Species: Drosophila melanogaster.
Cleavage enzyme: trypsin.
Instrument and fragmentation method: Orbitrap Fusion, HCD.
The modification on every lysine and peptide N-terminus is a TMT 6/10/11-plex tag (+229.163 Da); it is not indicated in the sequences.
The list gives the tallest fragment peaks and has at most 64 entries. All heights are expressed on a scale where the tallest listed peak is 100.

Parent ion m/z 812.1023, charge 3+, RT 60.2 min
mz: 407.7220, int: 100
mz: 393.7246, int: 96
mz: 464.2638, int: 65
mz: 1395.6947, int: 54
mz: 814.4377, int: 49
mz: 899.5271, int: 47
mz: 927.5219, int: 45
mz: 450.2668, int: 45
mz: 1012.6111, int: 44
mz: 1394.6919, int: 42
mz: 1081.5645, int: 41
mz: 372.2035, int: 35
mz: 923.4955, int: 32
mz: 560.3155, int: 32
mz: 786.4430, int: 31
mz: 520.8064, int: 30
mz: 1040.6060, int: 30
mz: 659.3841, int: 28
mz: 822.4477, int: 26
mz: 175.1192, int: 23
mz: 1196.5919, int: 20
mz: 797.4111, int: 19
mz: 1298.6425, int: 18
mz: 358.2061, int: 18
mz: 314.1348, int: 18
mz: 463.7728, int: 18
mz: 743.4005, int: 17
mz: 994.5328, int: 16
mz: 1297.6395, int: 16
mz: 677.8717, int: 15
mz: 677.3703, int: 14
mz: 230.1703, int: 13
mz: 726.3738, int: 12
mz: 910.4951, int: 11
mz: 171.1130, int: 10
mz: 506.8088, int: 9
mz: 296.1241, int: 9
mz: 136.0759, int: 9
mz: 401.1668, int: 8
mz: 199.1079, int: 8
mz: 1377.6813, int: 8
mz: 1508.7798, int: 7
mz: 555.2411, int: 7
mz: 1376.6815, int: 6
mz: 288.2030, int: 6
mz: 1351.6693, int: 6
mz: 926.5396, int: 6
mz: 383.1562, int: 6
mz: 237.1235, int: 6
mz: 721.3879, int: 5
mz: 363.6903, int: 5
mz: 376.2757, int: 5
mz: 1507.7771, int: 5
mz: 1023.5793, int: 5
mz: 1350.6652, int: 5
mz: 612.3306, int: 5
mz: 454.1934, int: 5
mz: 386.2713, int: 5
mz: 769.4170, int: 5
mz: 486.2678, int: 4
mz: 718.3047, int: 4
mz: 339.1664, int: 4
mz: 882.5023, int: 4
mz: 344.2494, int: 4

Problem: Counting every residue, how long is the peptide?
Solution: Number of residues: 20.

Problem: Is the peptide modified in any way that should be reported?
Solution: No, nothing to report.

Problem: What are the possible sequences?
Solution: RENNAILPTDSATYVGNTLR
Probability correct: 99%
Other candidates: none found

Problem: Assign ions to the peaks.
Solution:
175.1192 → y1
288.2030 → y2
560.3155 → y5
659.3841 → y6
822.4477 → y7
923.4955 → y8
994.5328 → y9
1081.5645 → y10
1196.5919 → y11
1297.6395 → y12
1394.6919 → y13
1507.7771 → y14
386.2713 → b1
743.4005 → b4
372.2035 → b4²⁺
814.4377 → b5
407.7220 → b5²⁺
927.5219 → b6
464.2638 → b6²⁺
1040.6060 → b7
520.8064 → b7²⁺
677.3703 → b10²⁺
486.2678 → y4-NH3
1376.6815 → y13-H2O
612.3306 → b3-NH3
726.3738 → b4-NH3
363.6903 → b4-NH3²⁺
797.4111 → b5-NH3
910.4951 → b6-NH3
1023.5793 → b7-NH3
786.4430 → a5
899.5271 → a6
1012.6111 → a7
171.1130 → PT-CO internal
199.1079 → PT internal
296.1241 → PTD-H2O internal
314.1348 → PTD internal
401.1668 → PTDS internal
136.0759 → imm. Y
230.1703 → tag ion
677.8717 → b10²⁺+i
1298.6425 → y12+i
1377.6813 → y13-H2O+i
1395.6947 → y13+i
1508.7798 → y14+i